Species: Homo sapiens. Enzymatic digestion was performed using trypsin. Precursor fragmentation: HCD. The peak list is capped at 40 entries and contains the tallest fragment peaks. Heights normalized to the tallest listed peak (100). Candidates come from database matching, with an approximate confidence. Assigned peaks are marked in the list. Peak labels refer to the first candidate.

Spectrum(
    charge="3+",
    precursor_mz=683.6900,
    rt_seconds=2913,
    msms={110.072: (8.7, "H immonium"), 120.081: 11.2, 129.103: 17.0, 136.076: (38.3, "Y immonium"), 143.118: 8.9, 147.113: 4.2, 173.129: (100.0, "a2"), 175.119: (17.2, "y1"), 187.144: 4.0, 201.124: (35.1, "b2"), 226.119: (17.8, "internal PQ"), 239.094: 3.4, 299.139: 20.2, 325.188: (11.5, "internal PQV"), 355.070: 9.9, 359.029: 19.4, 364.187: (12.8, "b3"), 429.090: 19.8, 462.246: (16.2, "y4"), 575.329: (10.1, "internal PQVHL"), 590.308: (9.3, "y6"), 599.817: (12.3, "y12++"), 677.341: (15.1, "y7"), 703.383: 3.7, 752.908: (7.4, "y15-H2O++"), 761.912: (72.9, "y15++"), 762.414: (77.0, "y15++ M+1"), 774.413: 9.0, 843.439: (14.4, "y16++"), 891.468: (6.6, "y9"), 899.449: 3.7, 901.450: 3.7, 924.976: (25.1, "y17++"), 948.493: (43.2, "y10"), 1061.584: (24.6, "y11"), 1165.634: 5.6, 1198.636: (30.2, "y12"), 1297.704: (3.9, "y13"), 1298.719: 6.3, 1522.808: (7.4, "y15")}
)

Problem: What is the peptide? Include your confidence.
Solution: TVYYPQVHLGTISGAGMVR
Conf.: secure

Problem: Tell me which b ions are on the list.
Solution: b2 and b3.

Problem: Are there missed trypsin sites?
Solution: Count: 0.

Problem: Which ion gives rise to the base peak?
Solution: Ion a2 is the peak at m/z 173.129: the first 2 residues (TV), charge 1+, minus CO.

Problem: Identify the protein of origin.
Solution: Solute carrier family 25 member 33 (SLC25A33, Q9BSK2), residues 48 to 66.